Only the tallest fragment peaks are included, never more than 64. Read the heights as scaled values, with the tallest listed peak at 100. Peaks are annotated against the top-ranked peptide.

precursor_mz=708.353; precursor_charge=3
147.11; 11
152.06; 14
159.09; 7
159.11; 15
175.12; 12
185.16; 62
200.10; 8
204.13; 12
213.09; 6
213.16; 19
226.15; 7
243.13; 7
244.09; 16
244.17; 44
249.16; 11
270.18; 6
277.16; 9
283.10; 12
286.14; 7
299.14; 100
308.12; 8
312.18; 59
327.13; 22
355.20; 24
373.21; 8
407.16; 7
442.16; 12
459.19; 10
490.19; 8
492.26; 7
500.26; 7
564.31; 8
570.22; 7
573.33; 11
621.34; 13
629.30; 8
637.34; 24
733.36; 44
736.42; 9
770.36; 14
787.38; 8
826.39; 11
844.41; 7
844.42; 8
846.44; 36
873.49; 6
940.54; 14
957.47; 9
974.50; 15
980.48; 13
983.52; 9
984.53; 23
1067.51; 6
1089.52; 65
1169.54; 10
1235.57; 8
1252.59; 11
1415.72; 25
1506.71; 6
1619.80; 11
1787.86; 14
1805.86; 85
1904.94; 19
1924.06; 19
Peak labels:
* 185.16 = a2
* 312.18 = y2
* 637.34 = y5
* 213.16 = b2
* 980.48 = y8
* 175.12 = y1
* 736.42 = y6
* 957.47 = b8
* 286.14 = int. VGE
* 1067.51 = y9
* 270.18 = b3
Top hit: IVGELEQM(cam)VSEDVPLDHR [less likely] / IVGE(cam)LEQMVSEDVPLDHR [less likely]
The fragments leave the site open.

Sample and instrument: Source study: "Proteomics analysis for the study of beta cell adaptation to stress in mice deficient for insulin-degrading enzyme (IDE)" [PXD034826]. Sample source (organism): Mus musculus. Sample conditions: strain: NOD; material: pancreatic islets. Cleavage enzyme: trypsin. Data acquired on timsTOF. Processing: isotope clusters collapsed and converted to charge 1; other peaks left as measured.